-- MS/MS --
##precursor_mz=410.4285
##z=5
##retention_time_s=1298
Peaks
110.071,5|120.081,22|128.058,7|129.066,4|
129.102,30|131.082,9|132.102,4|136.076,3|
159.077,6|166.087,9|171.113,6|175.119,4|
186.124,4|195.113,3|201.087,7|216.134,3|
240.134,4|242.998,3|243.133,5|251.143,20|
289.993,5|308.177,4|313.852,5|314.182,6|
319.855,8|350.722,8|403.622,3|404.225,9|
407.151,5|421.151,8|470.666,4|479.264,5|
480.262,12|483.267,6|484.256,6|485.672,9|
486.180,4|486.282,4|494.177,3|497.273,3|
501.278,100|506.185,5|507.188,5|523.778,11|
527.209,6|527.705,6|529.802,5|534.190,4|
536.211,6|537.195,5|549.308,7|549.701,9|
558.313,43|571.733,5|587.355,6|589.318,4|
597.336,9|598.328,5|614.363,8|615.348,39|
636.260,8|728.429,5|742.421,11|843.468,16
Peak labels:
589.32: y5+
480.26: y9++
523.78: y10++
129.10: b2++
201.09: y2-H2O+
120.08: immonium F
What it could be: {"KKGQKVGEFSGANKEKLEA": "about even"}
Apparently also in the isolation window: IGSKTQIPTQR, charge 3, m/z 410.24; its peaks: b2+ 171.11, y1+ 175.12, y3+ 404.23, y4+ 501.28, y5+ 614.36, b6+ 615.35, b7+ 728.43, y6+ 742.42, y7+ 843.47

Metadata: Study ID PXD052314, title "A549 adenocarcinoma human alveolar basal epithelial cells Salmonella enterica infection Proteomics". Species in the dataset: Escherichia coli and Homo sapiens. Recorded for this sample: strain: A549; material: cells. The experiment did not involve protease digestion of the sample. Recorded with HCD fragmentation (instrument: Orbitrap Exploris 480).